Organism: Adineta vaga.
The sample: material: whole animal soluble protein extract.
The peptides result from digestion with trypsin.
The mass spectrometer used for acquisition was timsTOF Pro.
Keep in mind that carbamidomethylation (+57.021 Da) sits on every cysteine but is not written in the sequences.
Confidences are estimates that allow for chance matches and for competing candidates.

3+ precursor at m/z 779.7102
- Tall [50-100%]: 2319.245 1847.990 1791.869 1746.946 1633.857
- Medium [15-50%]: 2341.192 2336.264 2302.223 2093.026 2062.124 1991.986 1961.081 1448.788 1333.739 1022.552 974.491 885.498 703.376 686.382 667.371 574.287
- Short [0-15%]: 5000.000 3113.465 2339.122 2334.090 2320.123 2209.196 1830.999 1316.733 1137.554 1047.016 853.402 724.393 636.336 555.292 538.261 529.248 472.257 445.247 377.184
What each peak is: 703.376 y6, 974.491 y9, 1137.554 y10, 636.336 b7, 853.402 b9
Possible peptides: {"GIGHASIGCLSFYGDVTDALQR": "low"}
Precursor neutral mass: 2336.109 Da